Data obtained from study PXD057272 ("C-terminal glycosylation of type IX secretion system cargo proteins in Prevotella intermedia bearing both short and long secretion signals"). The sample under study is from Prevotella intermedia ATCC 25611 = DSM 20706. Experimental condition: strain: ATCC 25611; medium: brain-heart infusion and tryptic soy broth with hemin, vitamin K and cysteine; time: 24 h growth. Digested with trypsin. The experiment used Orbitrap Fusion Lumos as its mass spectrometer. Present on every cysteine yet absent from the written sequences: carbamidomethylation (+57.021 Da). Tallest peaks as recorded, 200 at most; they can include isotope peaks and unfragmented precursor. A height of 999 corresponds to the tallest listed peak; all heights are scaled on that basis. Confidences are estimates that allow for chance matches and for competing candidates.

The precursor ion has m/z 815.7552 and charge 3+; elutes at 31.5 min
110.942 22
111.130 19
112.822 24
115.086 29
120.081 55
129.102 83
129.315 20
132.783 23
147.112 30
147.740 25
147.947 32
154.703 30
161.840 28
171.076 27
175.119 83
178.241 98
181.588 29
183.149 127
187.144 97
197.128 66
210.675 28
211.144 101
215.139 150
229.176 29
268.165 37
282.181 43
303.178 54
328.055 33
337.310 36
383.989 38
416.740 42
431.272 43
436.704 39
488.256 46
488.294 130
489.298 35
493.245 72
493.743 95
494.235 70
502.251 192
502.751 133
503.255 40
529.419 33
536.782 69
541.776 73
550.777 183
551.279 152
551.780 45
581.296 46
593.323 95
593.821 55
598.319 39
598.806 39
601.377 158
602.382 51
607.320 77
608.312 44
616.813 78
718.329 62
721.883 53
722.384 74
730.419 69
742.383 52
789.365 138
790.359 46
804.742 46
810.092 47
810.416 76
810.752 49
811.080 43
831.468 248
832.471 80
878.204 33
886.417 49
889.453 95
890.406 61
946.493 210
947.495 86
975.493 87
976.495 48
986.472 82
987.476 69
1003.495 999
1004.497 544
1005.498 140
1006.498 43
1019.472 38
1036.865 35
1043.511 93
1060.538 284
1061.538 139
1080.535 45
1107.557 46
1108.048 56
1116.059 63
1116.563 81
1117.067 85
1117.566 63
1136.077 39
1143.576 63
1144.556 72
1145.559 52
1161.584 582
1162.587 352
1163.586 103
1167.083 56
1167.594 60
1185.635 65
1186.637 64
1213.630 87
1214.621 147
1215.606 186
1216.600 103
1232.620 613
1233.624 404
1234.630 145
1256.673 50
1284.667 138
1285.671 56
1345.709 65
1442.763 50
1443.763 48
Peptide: LTAGGRGEFNPLATNDTELGKQR, very high, 99%
PTMs: none | Monoisotopic mass: 2444.2408 Da | Precursor error: +1.2 ppm | Explained intensity: 82% | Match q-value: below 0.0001 | Observed mass: 2444.244 Da | Order not fixed by the main ion series: L1-T2, G4-E8
Labelled peaks: 1003.495 b10, 1232.620 y11, 1161.584 y10, 1004.497 b10 M+1, 1233.624 y11 M+1, 1162.587 y10 M+1, 1060.538 y9, 831.468 y7, 946.493 y8, 502.251 b10++, 1215.606 y11-NH3, 550.777 b11++, 601.377 y5, 551.279 b11++ M+1, 215.139 b2, 1214.621 y11-H2O, 1234.630 y11 M+2, 1005.498 b10 M+2, 1061.538 y9 M+1, 1284.667 b13, 502.751 b10++ M+1, 488.294 y4, 183.149 int PL-CO, 1163.586 y10 M+2, 1216.600 y11-NH3 M+1, 211.144 int PL, 187.144 a2, 889.453 b9, 1043.511 y9-NH3, 1213.630 b12, 975.493 a10, 947.495 y8 M+1, 1117.067 y21++ M+2, 175.119 y1, 986.472 b10-NH3, 1116.563 y21++ M+1, 832.471 y7 M+1, 616.813 y11++, 607.320 b12++, 722.384 y13++ M+1, 541.776 b11-H2O++, 1144.556 y10-NH3, 493.245 b10-H2O++, 730.419 y6, 987.476 b10-NH3 M+1, 197.128 b2-H2O, 1185.635 a12, 1345.709 y12, 1186.637 a12 M+1, 1116.059 y21++, 1143.576 y10-H2O, 1117.566 y21++ M+3, 1285.671 b13 M+1, 120.081 imm. F, 303.178 y2, 721.883 y13++, 742.383 b8, 1145.559 y10-NH3 M+1, 602.382 y5 M+1, 1256.673 a13, 1442.763 y13, 976.495 a10 M+1, 1443.763 y13 M+1, 1107.557 y21-NH3++, 581.296 y10++, 1080.535 y20++, 551.780 b11++ M+2, 282.181 int PLA, 1006.498 b10 M+3, 431.272 y3, 503.255 b10++ M+2, 598.806 b12-NH3++, 598.319 b12-H2O++, 1136.077 b22++, 268.165 b3-H2O, 489.298 y4 M+1